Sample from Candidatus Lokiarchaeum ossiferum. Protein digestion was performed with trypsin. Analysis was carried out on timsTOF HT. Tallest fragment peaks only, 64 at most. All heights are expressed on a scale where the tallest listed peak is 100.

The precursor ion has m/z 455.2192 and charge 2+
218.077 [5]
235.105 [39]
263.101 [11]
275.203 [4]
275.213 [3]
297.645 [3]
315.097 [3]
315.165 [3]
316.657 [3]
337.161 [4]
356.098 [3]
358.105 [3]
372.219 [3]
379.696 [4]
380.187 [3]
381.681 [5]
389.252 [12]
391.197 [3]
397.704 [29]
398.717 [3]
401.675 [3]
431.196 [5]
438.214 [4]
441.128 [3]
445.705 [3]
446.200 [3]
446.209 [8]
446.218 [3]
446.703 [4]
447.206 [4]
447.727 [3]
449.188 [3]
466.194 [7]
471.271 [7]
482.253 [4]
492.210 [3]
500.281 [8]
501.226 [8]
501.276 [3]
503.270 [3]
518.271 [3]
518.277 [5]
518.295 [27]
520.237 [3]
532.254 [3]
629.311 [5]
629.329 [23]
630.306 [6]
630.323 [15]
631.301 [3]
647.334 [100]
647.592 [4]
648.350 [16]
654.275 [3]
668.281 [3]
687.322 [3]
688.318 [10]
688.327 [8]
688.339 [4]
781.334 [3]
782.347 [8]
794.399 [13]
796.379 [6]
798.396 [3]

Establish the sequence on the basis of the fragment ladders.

For precursor m/z 455.2192 and charge 2+: neutral mass 908.424 Da.

The y-ion series, read from the C-terminus, with a start of 19.018 (water plus a proton):
y2 275.213: +256.195 = maybe K + K
y3 389.252: +114.039 = N
y4 518.295: +129.043 = E
y5 647.334: +129.039 = E
y6 794.399: +147.065 = F
Remaining mass between the last y ion and MH+: 115.03 = D

Sequence with mass gaps: DFEEN[gap 256.195].

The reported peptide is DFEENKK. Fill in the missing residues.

KK weighs 256.190, for the gap of 256.195.
Calculated mass 908.424 Da; observed 908.424 Da.

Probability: 99%
Fragment assignments:
235.105 a2+
263.101 b2+
275.213 y2+
315.165 y5-H2O++
372.219 y3-NH3+
389.252 y3+
397.704 y6++
446.218 parent-H2O++
446.703 parent-NH3++
447.206 parent-NH3++ M+1
500.281 y4-H2O+
501.226 int(EENK)
501.276 y4-NH3+
518.295 y4+
629.329 y5-H2O+
630.306 y5-NH3+
647.334 y5+
794.399 y6+